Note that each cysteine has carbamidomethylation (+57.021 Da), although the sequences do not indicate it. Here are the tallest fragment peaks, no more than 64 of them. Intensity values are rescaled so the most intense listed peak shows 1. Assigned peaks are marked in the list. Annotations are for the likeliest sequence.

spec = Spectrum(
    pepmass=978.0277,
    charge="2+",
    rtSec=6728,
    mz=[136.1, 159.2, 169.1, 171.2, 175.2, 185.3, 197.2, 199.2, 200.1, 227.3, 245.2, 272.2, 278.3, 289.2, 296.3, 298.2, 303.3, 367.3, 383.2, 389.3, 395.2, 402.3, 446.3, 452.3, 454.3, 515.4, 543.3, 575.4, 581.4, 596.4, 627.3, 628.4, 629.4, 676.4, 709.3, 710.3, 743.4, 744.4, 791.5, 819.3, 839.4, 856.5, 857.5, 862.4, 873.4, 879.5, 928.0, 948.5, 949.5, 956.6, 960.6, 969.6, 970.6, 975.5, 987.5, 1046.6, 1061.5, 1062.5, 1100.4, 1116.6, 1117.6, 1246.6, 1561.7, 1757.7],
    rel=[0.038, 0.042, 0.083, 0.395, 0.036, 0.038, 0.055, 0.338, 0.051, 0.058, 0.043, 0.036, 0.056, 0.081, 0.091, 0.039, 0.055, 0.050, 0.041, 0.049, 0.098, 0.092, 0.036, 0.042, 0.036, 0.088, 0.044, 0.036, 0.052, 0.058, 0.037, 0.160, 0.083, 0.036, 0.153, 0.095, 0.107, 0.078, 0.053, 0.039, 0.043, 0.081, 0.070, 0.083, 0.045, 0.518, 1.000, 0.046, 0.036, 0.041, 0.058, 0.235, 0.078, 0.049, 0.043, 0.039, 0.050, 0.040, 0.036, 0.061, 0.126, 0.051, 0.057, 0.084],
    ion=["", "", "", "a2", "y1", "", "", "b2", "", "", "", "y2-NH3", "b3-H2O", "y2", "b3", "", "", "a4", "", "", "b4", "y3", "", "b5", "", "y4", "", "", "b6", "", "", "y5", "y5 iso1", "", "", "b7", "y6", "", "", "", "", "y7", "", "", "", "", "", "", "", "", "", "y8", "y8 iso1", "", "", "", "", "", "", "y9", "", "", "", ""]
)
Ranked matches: {"TPPVGEEEFLLDLLINR": 0.99}
PTMs: none
Explained intensity: 39%
Bond coverage: 15 of 16
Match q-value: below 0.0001
Order not shown by the fragments: T1-P2

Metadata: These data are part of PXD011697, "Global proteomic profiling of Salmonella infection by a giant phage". Conditions of this sample: organism: Salmonella enterica serovar Typhimurium; material: cells; medium: M9CA medium with glucose. Protein digestion was performed with trypsin. The mass spectrometer used for acquisition was Orbitrap Fusion Lumos. Expect fragment mass errors of up to 0.5 m/z.